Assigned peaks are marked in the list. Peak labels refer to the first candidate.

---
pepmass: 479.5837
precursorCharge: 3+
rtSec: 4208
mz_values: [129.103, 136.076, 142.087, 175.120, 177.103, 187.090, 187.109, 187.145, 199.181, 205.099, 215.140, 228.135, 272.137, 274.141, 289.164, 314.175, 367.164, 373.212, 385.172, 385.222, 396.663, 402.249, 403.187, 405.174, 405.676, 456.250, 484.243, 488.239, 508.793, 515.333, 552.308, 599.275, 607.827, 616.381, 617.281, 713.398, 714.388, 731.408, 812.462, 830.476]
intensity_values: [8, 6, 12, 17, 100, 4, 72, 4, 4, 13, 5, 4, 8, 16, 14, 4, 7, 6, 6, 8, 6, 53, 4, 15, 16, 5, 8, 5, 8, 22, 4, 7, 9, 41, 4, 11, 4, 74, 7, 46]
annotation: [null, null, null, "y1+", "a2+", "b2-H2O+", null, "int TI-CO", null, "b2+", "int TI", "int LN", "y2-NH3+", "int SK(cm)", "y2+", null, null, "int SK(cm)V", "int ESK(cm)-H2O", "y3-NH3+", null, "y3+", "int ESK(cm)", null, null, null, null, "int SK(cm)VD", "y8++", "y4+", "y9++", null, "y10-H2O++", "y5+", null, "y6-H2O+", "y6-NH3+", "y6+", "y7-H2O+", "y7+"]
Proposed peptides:
1. GFESK(cm)VDTILNR | 75%
2. anything else | 25%
Observed mass: 1435.729 Da

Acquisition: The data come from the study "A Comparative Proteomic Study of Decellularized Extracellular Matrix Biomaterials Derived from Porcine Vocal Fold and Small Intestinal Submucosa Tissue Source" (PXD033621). The sample analysed here came from Sus scrofa. The sample: material: vocal fold; treatment: decellularized. The digesting enzyme was trypsin. Instrument for these spectra: Orbitrap Fusion.